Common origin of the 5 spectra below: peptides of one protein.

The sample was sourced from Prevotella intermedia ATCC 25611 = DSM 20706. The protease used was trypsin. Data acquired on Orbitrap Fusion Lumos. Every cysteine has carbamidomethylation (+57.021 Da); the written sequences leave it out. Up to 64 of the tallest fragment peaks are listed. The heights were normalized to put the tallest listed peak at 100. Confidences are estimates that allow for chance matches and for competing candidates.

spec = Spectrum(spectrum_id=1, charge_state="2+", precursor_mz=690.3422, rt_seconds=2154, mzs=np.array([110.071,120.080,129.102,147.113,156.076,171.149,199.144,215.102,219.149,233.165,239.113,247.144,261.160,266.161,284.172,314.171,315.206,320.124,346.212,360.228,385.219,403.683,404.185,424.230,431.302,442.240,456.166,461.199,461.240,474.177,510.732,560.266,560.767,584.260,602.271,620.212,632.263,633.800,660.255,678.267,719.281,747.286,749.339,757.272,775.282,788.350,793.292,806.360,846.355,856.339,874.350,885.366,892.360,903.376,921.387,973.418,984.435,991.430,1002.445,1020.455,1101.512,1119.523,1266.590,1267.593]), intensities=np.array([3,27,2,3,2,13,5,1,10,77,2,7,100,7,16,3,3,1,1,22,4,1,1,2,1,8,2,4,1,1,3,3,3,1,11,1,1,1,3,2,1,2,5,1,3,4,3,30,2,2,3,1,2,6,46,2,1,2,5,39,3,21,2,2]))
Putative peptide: LFVVDGFCGTHK, probability 99%
Fragment ions:
* 110.071 = imm. H
* 120.080 = imm. F
* 129.102 = y1-H2O
* 147.113 = y1
* 171.149 = VV-CO internal
* 199.144 = VV internal
* 215.102 = VD internal
* 219.149 = FV-CO internal
* 233.165 = a2
* 239.113 = TH internal
* 247.144 = FV internal
* 261.160 = b2
* 266.161 = y2-H2O
* 284.172 = y2
* 314.171 = VVD internal
* 320.124 = DGF internal
* 346.212 = FVV internal
* 360.228 = b3
* 385.219 = y3
* 403.683 = y7++
* 424.230 = y4-H2O
* 442.240 = y4
* 456.166 = CGTH internal
* 461.199 = y8++
* 461.240 = FVVD internal
* 510.732 = y9++
* 560.266 = y10++
* 560.767 = y10++ M+1
* 584.260 = y5-H2O
* 602.271 = y5
* 633.800 = y11++
* 749.339 = y6
* 788.350 = y7-H2O
* 806.360 = y7
* 903.376 = y8-H2O
* 921.387 = y8
* 1002.445 = y9-H2O
* 1020.455 = y9
* 1101.512 = y10-H2O
* 1119.523 = y10
* 1266.590 = y11
* 1267.593 = y11 M+1

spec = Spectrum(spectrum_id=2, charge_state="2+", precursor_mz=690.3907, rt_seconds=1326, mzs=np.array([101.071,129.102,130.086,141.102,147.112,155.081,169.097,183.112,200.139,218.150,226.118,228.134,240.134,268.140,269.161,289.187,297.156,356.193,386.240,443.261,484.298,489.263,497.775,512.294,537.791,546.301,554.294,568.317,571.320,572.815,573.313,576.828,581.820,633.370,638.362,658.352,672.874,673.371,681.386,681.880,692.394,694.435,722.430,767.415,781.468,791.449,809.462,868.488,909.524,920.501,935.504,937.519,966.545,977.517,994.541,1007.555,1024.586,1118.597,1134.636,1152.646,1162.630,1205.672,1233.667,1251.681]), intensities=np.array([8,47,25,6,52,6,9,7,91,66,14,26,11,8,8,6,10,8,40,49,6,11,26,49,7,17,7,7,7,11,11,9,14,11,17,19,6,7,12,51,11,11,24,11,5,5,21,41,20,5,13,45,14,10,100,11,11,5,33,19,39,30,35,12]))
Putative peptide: NIQRPLSQGPAAK, probability 99%
Fragment ions:
* 101.071 = imm. Q
* 129.102 = y1-H2O
* 130.086 = y1-NH3
* 141.102 = PA-CO internal
* 147.112 = y1
* 155.081 = GP internal
* 169.097 = PA internal
* 200.139 = a2
* 218.150 = y2
* 226.118 = GPA internal
* 228.134 = b2
* 240.134 = PAA internal
* 289.187 = y3
* 297.156 = GPAA internal
* 356.193 = b3
* 386.240 = y4
* 443.261 = y5
* 484.298 = a4
* 489.263 = b9-NH3++
* 497.775 = b9++
* 512.294 = b4
* 537.791 = b10-NH3++
* 546.301 = b10++
* 554.294 = y6-NH3
* 568.317 = y11-NH3++
* 571.320 = y6
* 572.815 = b11-H2O++
* 573.313 = b11-H2O++ M+1
* 576.828 = y11++
* 581.820 = b11++
* 633.370 = y12++
* 658.352 = y7
* 681.386 = p-H2O++
* 681.880 = p-NH3++
* 694.435 = a6
* 722.430 = b6
* 781.468 = a7
* 791.449 = b7-H2O
* 809.462 = b7
* 868.488 = y9
* 909.524 = a8
* 920.501 = b8-NH3
* 937.519 = b8
* 966.545 = a9
* 977.517 = b9-NH3
* 994.541 = b9
* 1007.555 = y10-NH3
* 1024.586 = y10
* 1134.636 = y11-H2O
* 1152.646 = y11
* 1162.630 = b11
* 1205.672 = a12
* 1233.667 = b12

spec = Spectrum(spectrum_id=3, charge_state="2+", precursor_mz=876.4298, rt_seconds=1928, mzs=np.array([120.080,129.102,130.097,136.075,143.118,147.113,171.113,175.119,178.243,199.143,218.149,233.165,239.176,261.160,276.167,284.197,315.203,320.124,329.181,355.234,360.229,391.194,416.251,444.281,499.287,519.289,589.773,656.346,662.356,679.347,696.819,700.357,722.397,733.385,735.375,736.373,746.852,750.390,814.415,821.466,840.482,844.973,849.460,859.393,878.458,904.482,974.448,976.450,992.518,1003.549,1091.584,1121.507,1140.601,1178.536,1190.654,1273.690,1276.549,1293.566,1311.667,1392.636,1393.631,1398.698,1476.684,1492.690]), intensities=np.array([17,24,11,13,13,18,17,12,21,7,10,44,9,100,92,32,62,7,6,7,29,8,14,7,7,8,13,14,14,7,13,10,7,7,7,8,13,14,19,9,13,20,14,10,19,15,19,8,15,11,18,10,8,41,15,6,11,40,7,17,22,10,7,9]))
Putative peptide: LFVVDGFCGTHKDTR, probability 99%
Fragment ions:
* 120.080 = imm. F
* 175.119 = y1
* 199.143 = VV internal
* 233.165 = a2
* 261.160 = b2
* 276.167 = y2
* 320.124 = DGF internal
* 360.229 = b3
* 391.194 = y3
* 519.289 = y4
* 589.773 = y10++
* 656.346 = y5
* 696.819 = y12++
* 814.415 = y7
* 974.448 = y8
* 1121.507 = y9
* 1178.536 = y10
* 1276.549 = y11-NH3
* 1293.566 = y11
* 1392.636 = y12
* 1393.631 = y12 M+1
* 1476.684 = b13
Probably co-isolated: GLLATGNHVEVVM[+15.9949]TPAK, charge 2, m/z 876.97; its peaks: y1 147.113, b2 171.113, y2 218.149, b3 284.197, y3 315.203, b4 355.234, y4 416.251, y6 662.356, b10 992.518, b11 1091.584, b12 1190.654, y13 1398.698

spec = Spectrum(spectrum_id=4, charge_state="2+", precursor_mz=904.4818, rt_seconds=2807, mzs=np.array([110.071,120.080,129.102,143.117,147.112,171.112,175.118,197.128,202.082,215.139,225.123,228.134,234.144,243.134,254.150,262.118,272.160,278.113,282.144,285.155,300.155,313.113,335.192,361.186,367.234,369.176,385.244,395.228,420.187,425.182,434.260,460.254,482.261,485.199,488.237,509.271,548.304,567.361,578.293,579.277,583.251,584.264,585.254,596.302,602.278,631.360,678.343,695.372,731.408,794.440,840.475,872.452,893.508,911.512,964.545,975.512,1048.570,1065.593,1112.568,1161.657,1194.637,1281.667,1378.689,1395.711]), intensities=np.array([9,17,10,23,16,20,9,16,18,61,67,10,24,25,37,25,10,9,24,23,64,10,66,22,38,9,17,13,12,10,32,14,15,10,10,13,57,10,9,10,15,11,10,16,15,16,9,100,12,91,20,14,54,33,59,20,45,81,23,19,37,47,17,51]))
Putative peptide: ELGLNSETAVVFNVTSK, probability 90%
Fragment ions:
* 120.080 = imm. F
* 129.102 = y1-H2O
* 143.117 = LG-CO internal
* 147.112 = y1
* 171.112 = LG internal
* 202.082 = NS internal
* 215.139 = a2
* 225.123 = b2-H2O
* 228.134 = LN internal
* 234.144 = y2
* 243.134 = b2
* 262.118 = FN internal
* 272.160 = a3
* 282.144 = b3-H2O
* 285.155 = GLN internal
* 300.155 = b3
* 335.192 = y3
* 361.186 = VFN internal
* 395.228 = b4-H2O
* 434.260 = y4
* 460.254 = VVFN internal
* 509.271 = b5-H2O
* 548.304 = y5
* 596.302 = b6-H2O
* 678.343 = y6-NH3
* 695.372 = y6
* 794.440 = y7
* 893.508 = y8
* 964.545 = y9
* 1048.570 = y10-NH3
* 1065.593 = y10
* 1194.637 = y11
* 1281.667 = y12
* 1378.689 = y13-NH3
* 1395.711 = y13

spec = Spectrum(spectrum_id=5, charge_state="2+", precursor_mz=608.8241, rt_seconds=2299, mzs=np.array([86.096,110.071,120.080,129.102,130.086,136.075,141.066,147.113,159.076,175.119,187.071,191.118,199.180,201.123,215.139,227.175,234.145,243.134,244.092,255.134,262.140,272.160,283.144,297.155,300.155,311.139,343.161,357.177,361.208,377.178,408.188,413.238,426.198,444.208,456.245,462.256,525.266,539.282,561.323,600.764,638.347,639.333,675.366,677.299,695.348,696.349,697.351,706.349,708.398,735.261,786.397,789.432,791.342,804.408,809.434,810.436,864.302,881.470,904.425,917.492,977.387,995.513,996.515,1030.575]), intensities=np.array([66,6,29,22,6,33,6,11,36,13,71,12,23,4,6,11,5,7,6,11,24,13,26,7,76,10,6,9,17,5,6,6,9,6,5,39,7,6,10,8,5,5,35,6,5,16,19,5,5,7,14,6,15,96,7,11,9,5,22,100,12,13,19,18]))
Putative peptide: DALLENVTVDK, probability 99%
Fragment ions:
* 86.096 = imm. L/I
* 129.102 = y1-H2O
* 130.086 = y1-NH3
* 147.113 = y1
* 159.076 = a2
* 187.071 = b2
* 199.180 = LL-CO internal
* 201.123 = VT internal
* 215.139 = LE-CO internal
* 227.175 = LL internal
* 243.134 = LE internal
* 244.092 = EN internal
* 262.140 = y2
* 272.160 = a3
* 300.155 = b3
* 343.161 = ENV internal
* 357.177 = LEN internal
* 361.208 = y3
* 413.238 = b4
* 444.208 = ENVT internal
* 456.245 = LENV internal
* 462.256 = y4
* 561.323 = y5
* 675.366 = y6
* 786.397 = y7-H2O
* 804.408 = y7
* 917.492 = y8
* 1030.575 = y9

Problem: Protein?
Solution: Phosphoenolpyruvate carboxykinase (ATP) (pckA, A0A2D3L7E1).

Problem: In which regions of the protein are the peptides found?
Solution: LFVVDGFCGTHK (114-125), LFVVDGFCGTHKDTR (114-128), ELGLNSETAVVFNVTSK (178-194), DALLENVTVDK (304-314), NIQRPLSQGPAAK (340-352).

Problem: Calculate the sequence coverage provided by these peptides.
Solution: 10% of the protein: 56 of 537 residues.